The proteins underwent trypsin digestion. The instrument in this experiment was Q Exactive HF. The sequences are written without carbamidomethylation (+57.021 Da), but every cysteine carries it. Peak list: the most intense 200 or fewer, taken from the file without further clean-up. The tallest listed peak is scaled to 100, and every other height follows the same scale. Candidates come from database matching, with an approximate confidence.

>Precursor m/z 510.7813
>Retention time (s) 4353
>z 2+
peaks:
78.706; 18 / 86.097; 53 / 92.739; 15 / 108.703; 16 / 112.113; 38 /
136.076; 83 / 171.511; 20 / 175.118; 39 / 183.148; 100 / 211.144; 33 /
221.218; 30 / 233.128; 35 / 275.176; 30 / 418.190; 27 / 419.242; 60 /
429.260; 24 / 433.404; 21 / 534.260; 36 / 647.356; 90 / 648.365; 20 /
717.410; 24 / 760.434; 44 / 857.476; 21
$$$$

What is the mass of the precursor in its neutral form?
1019.548 Da. Working: subtract the proton mass 1.00728 from the m/z, then multiply by 2.

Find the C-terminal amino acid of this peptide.
R (arginine).

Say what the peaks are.
175.118 [y1 +R] | 419.242 [y3 +IM] | 534.260 [y4 +D] | 647.356 [y5 +I] | 760.434 [y6 +I] | 857.476 [y7 +P] | 233.128 [a2] | 183.148 [PI-CO internal] | 211.144 [PI internal] | 86.097 [imm. L/I] | 136.076 [imm. Y] | 648.365 [y5 13C]

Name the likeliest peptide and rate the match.
YPIIDIMR (firm, 99%)

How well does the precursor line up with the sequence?
The error is +0.6 ppm relative to the theoretical m/z of 510.7810.

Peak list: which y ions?
y1, y3, y4, y5, y6 and y7.